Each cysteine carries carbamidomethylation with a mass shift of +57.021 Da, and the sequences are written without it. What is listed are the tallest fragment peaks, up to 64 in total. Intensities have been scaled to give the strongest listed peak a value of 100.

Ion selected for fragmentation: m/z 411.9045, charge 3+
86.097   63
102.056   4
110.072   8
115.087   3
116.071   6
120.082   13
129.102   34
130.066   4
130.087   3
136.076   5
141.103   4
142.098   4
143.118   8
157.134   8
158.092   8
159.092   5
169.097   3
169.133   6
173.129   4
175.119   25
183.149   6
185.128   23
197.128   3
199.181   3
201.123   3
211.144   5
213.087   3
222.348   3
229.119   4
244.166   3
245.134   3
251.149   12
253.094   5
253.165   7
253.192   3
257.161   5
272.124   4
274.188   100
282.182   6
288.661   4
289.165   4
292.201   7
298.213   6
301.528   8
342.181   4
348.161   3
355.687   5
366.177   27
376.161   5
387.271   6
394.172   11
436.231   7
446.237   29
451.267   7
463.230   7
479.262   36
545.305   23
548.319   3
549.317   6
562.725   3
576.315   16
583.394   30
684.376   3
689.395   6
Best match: LHDLPIVGDVR
Confidence: 99%
Formula: C55H92N16O16 | Calculated monoisotopic mass: 1232.6877 Da | Mass error: +3.2 ppm | Explained intensity: 59% | Cleavages seen: 8 of 10 | Protein match: Aspartate aminotransferase family protein (OGH68_26695, A0ABY6ICH2) | Location: 367-377 | Organism: Streptomyces peucetius | Stretches of unproven order: L1-H2, G8-D9
Fragment matches:
274.19,y2
86.10,L/I immonium
479.26,b4
446.24,y4
366.18,b3
175.12,y1
545.31,y5
576.32,b5
251.15,b2
110.07,H immonium
158.09,y1-NH3
463.23,internal HDLP
451.27,a4
689.40,b6
183.15,internal LP-CO
253.09,internal HD
211.14,internal LP
257.16,y2-NH3
229.12,internal DL
272.12,internal VGD
288.66,b5++
548.32,a5
201.12,internal DL-CO

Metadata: The sample comes from Streptomyces peucetius subsp. caesius. Peptides were generated by digestion with trypsin. The fragmentation method was HCD, and the measurements were made on Q Exactive HF.